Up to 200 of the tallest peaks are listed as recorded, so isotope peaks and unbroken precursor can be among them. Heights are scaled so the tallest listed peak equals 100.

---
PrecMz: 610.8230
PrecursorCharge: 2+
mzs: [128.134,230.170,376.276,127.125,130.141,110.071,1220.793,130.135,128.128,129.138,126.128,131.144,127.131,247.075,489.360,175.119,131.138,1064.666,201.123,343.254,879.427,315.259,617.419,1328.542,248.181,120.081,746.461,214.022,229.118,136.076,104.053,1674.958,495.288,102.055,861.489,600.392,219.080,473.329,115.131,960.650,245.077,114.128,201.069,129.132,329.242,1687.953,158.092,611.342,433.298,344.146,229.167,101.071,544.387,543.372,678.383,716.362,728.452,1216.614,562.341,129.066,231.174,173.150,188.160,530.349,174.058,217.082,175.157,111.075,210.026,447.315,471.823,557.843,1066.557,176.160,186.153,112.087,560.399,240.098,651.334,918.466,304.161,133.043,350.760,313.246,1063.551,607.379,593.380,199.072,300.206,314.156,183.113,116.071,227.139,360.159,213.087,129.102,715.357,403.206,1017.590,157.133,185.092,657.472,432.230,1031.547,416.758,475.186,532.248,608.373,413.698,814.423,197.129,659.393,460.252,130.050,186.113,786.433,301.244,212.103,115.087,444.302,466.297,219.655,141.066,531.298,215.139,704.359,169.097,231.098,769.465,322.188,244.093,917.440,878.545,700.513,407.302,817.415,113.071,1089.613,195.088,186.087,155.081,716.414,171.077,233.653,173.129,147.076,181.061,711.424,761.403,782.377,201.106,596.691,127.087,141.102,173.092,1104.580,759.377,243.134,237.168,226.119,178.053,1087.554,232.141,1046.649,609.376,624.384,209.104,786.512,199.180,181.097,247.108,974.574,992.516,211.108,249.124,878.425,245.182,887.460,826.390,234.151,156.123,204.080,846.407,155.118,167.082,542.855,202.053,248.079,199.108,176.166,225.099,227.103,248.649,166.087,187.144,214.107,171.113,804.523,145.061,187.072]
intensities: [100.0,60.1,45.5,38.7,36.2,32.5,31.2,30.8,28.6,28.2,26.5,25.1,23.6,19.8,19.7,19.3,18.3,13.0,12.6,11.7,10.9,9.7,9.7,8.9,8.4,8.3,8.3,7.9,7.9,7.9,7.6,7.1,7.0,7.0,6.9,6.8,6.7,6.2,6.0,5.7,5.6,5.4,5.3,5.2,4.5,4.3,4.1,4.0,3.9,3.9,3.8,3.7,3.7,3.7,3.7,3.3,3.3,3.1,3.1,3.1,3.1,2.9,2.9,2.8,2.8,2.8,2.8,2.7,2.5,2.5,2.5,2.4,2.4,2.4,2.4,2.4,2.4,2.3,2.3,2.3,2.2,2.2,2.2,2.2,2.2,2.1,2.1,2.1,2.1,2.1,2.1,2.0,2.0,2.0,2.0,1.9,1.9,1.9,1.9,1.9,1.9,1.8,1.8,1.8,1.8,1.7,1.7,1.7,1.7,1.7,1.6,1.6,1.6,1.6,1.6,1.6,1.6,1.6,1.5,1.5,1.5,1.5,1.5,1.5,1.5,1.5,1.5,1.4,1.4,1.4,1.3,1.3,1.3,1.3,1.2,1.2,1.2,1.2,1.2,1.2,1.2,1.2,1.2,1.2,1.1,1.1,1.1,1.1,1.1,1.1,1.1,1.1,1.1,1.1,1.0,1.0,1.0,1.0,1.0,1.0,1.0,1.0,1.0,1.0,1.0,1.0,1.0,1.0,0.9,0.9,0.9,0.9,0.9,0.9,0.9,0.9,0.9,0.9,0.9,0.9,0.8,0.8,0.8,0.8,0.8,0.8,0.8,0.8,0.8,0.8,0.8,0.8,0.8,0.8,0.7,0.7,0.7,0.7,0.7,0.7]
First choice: MDLDEQLK[TMT6plex] (0.99)
Elemental formula: C49[13C]4H90N11[15N]O18S | Species: Homo sapiens | Order taken from the database: M1-D2
Annotated peaks: 128.13 reporter ion, 230.17 tag ion, 376.28 y1, 127.13 reporter ion, 130.14 reporter ion, 130.14 reporter ion, 128.13 reporter ion, 129.14 reporter ion, 126.13 reporter ion, 131.14 reporter ion, 127.13 reporter ion, 247.08 b2, 489.36 y2, 131.14 reporter ion, 617.42 y3, 746.46 y4, 104.05 imm. M, 102.06 imm. E, 861.49 y5, 600.39 y3-NH3, 219.08 a2, 129.13 reporter ion, 344.15 internal DLD, 101.07 imm. Q, 728.45 y4-H2O, 231.17 tag ion 13C, 360.16 b3, 475.19 b4, 974.57 y6, 248.08 b2 13C

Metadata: The sample was taken from Homo sapiens. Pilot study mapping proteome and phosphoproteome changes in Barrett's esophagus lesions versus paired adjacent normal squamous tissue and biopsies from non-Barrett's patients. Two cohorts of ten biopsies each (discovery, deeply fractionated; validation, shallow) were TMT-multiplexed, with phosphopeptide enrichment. Biopsies lysed in 8 M urea, homogenized, reduced/alkylated, trypsin digested, TMT-11plex labelled and pooled; offline reverse-phase fractionation (discovery cohort); TiO2 phosphopeptide enrichment; Easy nLC 1200 nanoflow LC on Q Exactive HF-X, HCD; MaxQuant search. Conditions of this sample: material: esophageal biopsy; multiplexed: Barrett's esophagus, paired adjacent normal and non-Barrett's control biopsies. Proteins were digested with trypsin. Mass spectrometer used: Q Exactive HF-X. These are deconvoluted peaks, so an ion of higher charge, the precursor included, can appear at its 1+ m/z.